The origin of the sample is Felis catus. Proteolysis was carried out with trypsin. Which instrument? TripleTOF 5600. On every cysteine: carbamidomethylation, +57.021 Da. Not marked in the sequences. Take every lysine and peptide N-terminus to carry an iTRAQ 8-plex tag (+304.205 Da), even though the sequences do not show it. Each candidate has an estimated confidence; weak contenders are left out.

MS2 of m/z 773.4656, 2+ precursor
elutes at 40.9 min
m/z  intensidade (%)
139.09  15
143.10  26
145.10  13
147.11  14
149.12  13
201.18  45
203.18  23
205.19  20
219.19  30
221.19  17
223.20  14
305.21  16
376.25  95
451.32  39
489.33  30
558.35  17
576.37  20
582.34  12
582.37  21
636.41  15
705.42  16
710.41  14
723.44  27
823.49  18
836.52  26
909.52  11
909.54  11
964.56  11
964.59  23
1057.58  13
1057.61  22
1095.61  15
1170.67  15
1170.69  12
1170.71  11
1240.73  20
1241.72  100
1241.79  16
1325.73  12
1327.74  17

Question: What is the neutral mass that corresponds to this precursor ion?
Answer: Mass (neutral) 1544.917 Da, computed as (m/z − 1.00728) × 2.

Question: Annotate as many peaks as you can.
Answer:
305.21: tag ion
376.25: b1
451.32: y1
489.33: b2
558.35: b3-18
576.37: b3
582.37: y2
705.42: b4-18
710.41: y3
723.44: b4
823.49: y4
836.52: b5
964.59: b6
1057.61: y6
1095.61: b7
1170.69: y7

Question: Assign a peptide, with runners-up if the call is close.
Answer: ALSFIQMK [almost certain, 99%]

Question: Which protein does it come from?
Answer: HP domain-containing protein (AVIL, A0ABI7X9F4), residues 312 to 319.

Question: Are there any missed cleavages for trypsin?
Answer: Zero missed sites.